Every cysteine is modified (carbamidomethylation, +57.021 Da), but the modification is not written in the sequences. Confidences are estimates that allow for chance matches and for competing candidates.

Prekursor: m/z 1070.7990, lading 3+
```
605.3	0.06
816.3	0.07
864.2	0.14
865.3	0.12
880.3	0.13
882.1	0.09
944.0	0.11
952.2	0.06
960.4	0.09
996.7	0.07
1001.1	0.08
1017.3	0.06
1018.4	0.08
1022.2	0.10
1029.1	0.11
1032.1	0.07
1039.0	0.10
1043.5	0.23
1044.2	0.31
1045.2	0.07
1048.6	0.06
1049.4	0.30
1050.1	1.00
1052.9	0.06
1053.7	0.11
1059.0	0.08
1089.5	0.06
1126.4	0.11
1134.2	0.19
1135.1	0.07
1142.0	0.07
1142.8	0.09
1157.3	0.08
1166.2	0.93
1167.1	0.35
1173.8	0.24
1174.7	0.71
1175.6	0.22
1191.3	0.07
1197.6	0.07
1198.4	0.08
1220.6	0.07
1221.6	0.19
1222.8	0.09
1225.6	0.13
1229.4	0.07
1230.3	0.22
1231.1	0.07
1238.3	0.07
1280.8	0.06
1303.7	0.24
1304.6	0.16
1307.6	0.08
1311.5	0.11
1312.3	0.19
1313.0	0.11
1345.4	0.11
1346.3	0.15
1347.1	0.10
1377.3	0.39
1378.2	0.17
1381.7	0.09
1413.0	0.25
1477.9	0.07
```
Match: CPEAM(+15.99)FQPSFLGMESSGIHETSYNSIM(+15.99)K [85%]
Mods: oxidation on M5 and oxidation on M27; Calculated monoisotopic mass: 3209.3814 Da; Mass error: -1.9 ppm; Backbone bonds with an ion: 10 of 27; Precursor neutral mass: 3209.375 Da
Assigned peaks:
| m/z | ion |
|---|---|
| 605.3 | b5+ |
| 880.3 | b7+ |
| 944.0 | y17++ |
| 960.4 | b8-NH3+ |
| 1126.4 | b20++ |
| 1166.2 | y21++ |
| 1220.6 | b22++ |
| 1225.6 | y10+ |
| 1230.3 | y22++ |
| 1303.7 | y23++ |
| 1307.6 | b11-NH3+ |
| 1377.3 | y24++ |
| 1381.7 | b12+ |
| 1413.0 | y25++ |

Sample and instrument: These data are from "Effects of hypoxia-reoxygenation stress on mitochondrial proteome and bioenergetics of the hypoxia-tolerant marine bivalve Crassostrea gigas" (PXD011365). Species of origin: Magallana gigas. Digest: trypsin. Fragment masses are of low resolution, good to about 0.5 m/z.